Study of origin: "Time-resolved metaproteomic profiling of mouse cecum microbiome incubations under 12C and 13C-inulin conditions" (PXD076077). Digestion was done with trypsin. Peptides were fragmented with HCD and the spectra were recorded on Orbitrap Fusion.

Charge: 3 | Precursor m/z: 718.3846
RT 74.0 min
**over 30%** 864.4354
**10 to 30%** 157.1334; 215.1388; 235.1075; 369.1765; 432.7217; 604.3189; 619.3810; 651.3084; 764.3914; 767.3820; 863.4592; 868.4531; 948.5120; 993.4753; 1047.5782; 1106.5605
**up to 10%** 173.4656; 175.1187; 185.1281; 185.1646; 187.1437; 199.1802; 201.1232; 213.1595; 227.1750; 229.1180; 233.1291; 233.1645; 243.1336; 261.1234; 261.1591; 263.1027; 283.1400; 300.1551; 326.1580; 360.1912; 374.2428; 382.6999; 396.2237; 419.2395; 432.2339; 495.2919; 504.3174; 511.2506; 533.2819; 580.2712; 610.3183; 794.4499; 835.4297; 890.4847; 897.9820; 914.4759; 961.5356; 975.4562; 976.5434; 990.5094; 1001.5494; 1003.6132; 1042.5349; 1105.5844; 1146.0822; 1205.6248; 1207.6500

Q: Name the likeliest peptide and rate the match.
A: LAPGVDPNALVIEPYANPFR
Certainty: firm, 99%
Next best: nothing close

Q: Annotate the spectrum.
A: 175.1187 (y1), 419.2395 (y3), 533.2819 (y4), 604.3189 (y5), 767.3820 (y6), 864.4354 (y7), 432.7217 (y7++), 993.4753 (y8), 1106.5605 (y9), 1205.6248 (y10), 185.1281 (b2), 764.3914 (b8), 835.4297 (b9), 948.5120 (b10), 1047.5782 (b11), 157.1334 (a2), 185.1646 (internal-LV-CO), 213.1595 (internal-LV), 215.1388 (internal-IE-CO), 233.1291 (internal-PY-CO), 235.1075 (internal-YA), 243.1336 (internal-IE), 261.1234 (internal-PY), 283.1400 (internal-PNA), 369.1765 (internal-PGVD), 396.2237 (internal-PNAL), 495.2919 (internal-PNALV), 580.2712 (internal-PGVDPN)

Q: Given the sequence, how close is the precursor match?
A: Calc. m/z 718.3845, error +0.1 ppm.

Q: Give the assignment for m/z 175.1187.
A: The identity of the m/z 175.1187 peak is y1: the last residue (R), charge 1+.

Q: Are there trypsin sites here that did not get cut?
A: Zero missed sites.